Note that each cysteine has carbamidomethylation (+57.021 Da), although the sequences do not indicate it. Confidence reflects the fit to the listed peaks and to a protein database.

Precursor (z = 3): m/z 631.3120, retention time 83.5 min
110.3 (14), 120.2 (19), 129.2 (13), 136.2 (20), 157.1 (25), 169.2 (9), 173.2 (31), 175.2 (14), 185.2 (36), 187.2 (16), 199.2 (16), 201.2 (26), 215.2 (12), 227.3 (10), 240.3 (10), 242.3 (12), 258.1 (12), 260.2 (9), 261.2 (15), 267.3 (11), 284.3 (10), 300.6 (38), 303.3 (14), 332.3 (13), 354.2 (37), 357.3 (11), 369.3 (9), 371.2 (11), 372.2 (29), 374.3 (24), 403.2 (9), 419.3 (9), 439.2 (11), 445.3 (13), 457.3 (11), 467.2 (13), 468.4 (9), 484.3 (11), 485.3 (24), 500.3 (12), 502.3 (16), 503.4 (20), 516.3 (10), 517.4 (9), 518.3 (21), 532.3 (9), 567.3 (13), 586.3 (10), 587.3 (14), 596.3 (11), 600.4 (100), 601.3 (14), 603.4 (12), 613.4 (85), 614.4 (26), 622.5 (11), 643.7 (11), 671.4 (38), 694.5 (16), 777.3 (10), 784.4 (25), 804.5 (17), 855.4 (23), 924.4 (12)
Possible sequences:
#1 SLMSGEGDFLALAPAEQR (99%)
Modified residues: none | Calculated monoisotopic mass: 1890.9146 Da | Intensity explained: 38% | Backbone bonds with an ion: 12 of 17 | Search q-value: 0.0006
Fragment assignments:
* 120.2 = imm. F
* 157.1 = y1-H2O
* 173.2 = a2
* 175.2 = y1
* 201.2 = b2
* 300.6 = y5++
* 303.3 = y2
* 332.3 = b3
* 419.3 = b4
* 503.4 = y4
* 587.3 = b6-H2O
* 600.4 = y5
* 601.3 = y5 isotope
* 671.4 = y6
* 777.3 = b8
* 784.4 = y7
* 855.4 = y8
* 924.4 = b9

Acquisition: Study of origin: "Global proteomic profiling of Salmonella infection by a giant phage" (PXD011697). Sample conditions: organism: Salmonella enterica serovar Typhimurium; material: cells; medium: M9CA medium with glucose. Cleavage enzyme: trypsin. Instrument = Orbitrap Fusion Lumos. Fragment m/z values are accurate only to about 0.5.